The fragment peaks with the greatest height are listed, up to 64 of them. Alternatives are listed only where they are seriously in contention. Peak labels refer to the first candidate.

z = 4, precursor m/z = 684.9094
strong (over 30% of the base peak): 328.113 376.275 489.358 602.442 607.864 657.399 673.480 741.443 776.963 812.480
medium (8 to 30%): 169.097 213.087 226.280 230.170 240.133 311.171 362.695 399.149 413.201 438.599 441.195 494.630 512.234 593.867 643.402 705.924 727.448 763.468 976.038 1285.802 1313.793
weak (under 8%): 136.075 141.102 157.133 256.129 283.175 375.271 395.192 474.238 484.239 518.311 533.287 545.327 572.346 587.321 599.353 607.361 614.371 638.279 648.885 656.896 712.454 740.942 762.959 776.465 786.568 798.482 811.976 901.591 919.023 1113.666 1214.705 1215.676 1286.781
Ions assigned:
mz,ion
141.10,PA-CO internal
169.10,PA internal
213.09,PD internal
230.17,tag ion
240.13,PAA internal
311.17,PAAA internal
328.11,PDD internal
376.28,y1
399.15,APDD internal
438.60,b8 3+
441.20,PDDL internal
489.36,y2
494.63,b10 3+
512.23,PDDLA internal
518.31,b11 3+
572.35,b6 2+
599.35,b7-NH3 2+
602.44,y3
607.86,b7 2+
648.89,b8-NH3 2+
657.40,b8 2+
673.48,y4
705.92,b9 2+
741.44,b10 2+
776.96,b11 2+
786.57,y5
812.48,b12 2+
901.59,y6
976.04,b15 2+
1113.67,y8
1285.80,a8
1313.79,b8
Matches:
* [+229.1629]-K[+229.1629]REEAAAVPAAAPDDLALLK[+229.1629], 99%
PTMs: a TMT 6/10/11-plex tag on the N-terminus, a TMT 6/10/11-plex tag on K1 and a TMT 6/10/11-plex tag on K20
Calculated monoisotopic mass: 2735.6154 Da
Backbone bonds with an ion: 13 of 19
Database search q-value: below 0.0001
Taxon: Homo sapiens
Residues the ladder does not order: K1-A6, P13-D14

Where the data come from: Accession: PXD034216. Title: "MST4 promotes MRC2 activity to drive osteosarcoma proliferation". Organism(s): Homo sapiens. Sample conditions: strain: SaOS-2; material: osteosarcoma cells; tmt mix: MST4 overexpression and empty vector control, three replicates each. Enzymatic digestion was performed using trypsin. MS instrument: Orbitrap Fusion | fragmentation: HCD.